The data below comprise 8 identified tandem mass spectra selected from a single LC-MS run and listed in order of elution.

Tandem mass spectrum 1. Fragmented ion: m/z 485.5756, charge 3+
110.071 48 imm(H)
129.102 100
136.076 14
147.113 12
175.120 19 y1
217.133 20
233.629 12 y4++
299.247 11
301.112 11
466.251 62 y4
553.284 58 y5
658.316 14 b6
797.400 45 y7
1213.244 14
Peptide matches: {"NKNETAPFSPGHR": "90%"}
Explained intensity: 59% | Cleavages seen: 4 of 12

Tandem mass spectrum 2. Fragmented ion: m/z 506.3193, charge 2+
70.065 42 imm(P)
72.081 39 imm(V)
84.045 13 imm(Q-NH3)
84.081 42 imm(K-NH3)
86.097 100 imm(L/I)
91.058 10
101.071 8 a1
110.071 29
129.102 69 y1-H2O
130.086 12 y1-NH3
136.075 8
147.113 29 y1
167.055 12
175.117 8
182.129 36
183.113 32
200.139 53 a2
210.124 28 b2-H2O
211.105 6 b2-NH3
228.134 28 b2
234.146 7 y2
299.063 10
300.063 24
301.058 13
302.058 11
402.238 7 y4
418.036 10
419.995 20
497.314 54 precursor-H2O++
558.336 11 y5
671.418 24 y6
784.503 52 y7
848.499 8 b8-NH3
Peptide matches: {"QVLIRPASK": "99%"}
Explained intensity: 74% | Cleavages seen: 6 of 8

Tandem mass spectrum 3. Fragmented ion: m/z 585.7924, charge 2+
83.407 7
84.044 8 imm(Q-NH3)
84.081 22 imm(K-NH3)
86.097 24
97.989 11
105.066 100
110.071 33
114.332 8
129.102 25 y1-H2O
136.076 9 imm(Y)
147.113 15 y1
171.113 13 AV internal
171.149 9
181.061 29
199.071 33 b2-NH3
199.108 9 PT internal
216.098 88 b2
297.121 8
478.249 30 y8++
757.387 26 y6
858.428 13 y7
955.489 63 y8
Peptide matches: {"SQPTAVYNYK": "90%"}
Explained intensity: 61% | Cleavages seen: 4 of 9

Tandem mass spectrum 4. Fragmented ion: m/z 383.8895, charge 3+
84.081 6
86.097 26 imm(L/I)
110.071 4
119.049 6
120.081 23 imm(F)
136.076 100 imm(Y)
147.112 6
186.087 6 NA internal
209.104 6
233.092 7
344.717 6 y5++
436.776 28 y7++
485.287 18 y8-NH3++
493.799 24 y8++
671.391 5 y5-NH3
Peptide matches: {"YNALFIRPR": "90%"}
Explained intensity: 87% | Cleavages seen: 3 of 8

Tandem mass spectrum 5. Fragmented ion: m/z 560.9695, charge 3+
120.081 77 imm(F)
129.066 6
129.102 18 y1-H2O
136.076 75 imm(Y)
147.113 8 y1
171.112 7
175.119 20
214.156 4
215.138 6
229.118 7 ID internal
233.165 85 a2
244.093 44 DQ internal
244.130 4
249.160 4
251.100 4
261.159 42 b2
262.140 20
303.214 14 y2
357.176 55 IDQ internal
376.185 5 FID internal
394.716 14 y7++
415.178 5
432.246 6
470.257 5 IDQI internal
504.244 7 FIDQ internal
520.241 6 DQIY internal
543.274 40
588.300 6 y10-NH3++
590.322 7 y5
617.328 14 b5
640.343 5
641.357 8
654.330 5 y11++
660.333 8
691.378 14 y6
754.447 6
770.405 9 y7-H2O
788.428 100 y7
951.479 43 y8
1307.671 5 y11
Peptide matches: {"LFIDQIYPTATDRK": "99%"}
Explained intensity: 81% | Cleavages seen: 9 of 13

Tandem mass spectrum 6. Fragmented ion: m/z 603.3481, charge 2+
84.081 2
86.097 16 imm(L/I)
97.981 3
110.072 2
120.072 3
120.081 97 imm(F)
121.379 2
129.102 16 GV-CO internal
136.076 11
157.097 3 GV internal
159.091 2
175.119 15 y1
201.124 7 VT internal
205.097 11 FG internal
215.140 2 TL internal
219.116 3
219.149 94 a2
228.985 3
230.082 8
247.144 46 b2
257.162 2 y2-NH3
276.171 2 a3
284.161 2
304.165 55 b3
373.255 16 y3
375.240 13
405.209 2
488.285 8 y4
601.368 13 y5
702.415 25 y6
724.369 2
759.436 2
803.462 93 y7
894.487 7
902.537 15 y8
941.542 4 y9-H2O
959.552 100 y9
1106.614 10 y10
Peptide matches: {"VFGVTTLDVVR": "99%"}
Explained intensity: 90% | Cleavages seen: 9 of 10

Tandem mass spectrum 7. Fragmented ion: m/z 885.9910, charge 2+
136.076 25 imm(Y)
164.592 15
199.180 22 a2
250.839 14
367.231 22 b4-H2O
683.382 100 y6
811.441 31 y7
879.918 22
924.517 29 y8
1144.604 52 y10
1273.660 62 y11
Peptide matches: {"LLSAIEGYLQPNPTVR": "90%"}
Explained intensity: 87% | Cleavages seen: 5 of 15

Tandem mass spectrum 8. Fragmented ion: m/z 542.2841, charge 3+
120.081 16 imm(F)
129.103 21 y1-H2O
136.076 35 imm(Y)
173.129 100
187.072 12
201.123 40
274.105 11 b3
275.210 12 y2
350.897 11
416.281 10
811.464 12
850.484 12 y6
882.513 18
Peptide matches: {"SGEQPLYLEWFKK": "90%"}
Explained intensity: 35% | Cleavages seen: 3 of 12

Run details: The biological source of the sample is Caenorhabditis elegans. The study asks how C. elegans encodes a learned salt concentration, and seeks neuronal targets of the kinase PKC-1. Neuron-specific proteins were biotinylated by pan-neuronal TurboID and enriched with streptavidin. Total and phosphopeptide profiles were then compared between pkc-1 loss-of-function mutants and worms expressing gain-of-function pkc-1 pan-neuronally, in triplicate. Sample conditions: material: whole animals, neuronal proteins labelled by TurboID; genotype: pan-neuronal pkc-1(A160E) gain of function; pan-neuronal TurboID; time: young adult; extract: streptavidin-enriched proteins, total peptides. Digested with trypsin. Fragmentation was carried out by HCD, with Q Exactive HF as the instrument.